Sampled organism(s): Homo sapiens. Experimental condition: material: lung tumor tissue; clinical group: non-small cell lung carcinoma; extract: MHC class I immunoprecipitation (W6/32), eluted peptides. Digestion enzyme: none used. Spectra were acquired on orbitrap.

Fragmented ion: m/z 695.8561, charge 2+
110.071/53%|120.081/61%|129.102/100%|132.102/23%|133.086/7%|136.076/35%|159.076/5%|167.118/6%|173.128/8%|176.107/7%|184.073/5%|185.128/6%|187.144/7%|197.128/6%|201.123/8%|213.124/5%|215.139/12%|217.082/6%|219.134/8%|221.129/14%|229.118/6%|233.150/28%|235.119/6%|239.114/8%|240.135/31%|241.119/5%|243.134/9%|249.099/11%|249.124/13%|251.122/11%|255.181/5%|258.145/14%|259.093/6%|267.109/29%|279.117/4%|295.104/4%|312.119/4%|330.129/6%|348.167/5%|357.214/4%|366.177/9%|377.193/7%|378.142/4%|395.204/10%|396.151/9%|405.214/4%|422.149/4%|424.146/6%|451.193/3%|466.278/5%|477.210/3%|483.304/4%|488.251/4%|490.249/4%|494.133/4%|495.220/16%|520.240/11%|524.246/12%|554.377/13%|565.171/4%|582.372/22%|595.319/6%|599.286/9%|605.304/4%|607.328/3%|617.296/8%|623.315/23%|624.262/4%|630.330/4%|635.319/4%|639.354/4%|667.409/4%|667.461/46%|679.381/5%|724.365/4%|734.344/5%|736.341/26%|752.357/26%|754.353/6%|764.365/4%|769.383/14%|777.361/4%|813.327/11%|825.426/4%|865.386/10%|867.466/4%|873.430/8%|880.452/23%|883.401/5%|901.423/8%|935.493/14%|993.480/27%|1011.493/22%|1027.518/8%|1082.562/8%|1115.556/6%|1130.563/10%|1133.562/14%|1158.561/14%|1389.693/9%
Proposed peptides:
#1 KEHEVEKMFTL, very high
Mods: none; Monoisotopic mass: 1389.6962 Da; Precursor mass error: +1.0 ppm; Intensity explained: 43%; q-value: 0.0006; Protein: Vacuolar protein sorting-associated protein 33A (VPS33A, Q96AX1); Protein positions: 56-66; Neutral mass: 1389.698 Da
Fragment assignments:
| m/z | ion |
|---|---|
| 110.071 | immonium H |
| 120.081 | immonium F |
| 132.102 | y1 |
| 215.139 | y2-H2O |
| 233.150 | y2 |
| 240.135 | b2-H2O |
| 241.119 | b2-NH3 |
| 258.145 | b2 |
| 348.167 | internal HEV-H2O |
| 357.214 | internal VEK |
| 366.177 | internal HEV |
| 377.193 | b3-H2O |
| 378.142 | internal EHE-H2O |
| 395.204 | b3 |
| 396.151 | internal EHE |
| 488.251 | internal VEKM |
| 490.249 | y8-NH3++ |
| 495.220 | internal EHEV |
| 524.246 | b4 |
| 595.319 | a5 |
| 605.304 | b5-H2O |
| 623.315 | b5 |
| 639.354 | y5 |
| 724.365 | a6 |
| 734.344 | b6-H2O |
| 752.357 | b6 |
| 867.466 | y7 |
| 880.452 | b7 |
| 993.480 | b8-H2O |
| 1011.493 | b8 |
| 1115.556 | y9-H2O |
| 1130.563 | a9 |
| 1133.562 | y9 |
| 1158.561 | b9 |